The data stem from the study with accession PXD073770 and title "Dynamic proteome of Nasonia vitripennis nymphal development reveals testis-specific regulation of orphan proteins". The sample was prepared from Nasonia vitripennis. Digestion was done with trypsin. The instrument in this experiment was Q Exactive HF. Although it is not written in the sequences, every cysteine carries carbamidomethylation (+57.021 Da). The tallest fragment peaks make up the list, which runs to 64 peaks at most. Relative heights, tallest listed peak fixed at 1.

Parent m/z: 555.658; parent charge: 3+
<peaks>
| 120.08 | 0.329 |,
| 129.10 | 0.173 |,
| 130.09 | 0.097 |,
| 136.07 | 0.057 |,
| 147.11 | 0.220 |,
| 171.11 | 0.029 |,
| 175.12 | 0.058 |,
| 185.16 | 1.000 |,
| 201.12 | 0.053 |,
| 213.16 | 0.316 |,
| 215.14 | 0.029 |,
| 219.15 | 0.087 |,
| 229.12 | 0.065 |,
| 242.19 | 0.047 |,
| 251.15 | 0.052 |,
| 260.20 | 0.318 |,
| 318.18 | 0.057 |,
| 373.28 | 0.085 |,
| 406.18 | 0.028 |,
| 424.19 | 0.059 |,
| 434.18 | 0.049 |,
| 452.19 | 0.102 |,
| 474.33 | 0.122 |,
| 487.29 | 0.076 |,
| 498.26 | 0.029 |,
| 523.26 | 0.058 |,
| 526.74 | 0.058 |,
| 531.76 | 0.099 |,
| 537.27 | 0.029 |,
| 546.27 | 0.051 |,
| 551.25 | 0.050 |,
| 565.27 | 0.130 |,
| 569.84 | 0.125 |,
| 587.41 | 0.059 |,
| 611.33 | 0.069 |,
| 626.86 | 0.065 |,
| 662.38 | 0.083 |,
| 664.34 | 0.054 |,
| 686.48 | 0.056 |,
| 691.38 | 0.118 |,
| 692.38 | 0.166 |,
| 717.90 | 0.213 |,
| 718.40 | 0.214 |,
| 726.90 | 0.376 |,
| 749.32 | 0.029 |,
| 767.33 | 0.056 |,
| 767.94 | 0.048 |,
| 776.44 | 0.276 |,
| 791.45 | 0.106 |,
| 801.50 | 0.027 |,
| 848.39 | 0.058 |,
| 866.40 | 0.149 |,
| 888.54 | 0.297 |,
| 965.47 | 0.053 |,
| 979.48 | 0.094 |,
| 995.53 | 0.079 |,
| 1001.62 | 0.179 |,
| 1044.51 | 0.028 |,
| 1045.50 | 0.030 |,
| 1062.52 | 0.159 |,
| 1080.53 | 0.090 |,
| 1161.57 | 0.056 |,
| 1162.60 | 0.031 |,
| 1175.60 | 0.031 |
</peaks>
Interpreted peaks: 147.11 (y1), 260.20 (y2), 373.28 (y3), 474.33 (y4), 587.41 (y5), 686.48 (y6), 801.50 (y7), 888.54 (y8), 1001.62 (y9), 569.84 (y10^2), 626.86 (y11^2), 662.38 (y12^2), 726.90 (y13^2), 776.44 (y14^2), 213.16 (b2), 664.34 (b6), 979.48 (b9), 129.10 (y1-H2O), 130.09 (y1-NH3), 242.19 (y2-H2O), 717.90 (y13-H2O^2), 185.16 (a2), 201.12 (LS internal), 215.14 (IT internal), 229.12 (VE internal), 251.15 (HL internal), 452.19 (EANH internal), 718.40 (y13-H2O^2+i)
Candidate sequences:
  IVEANHLSDVITILK - near certain
Molecular formula: C75H129N19O23; Cleavages seen: 14 of 14; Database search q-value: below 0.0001; Observed mass: 1663.952 Da; Stretches of unproven order: none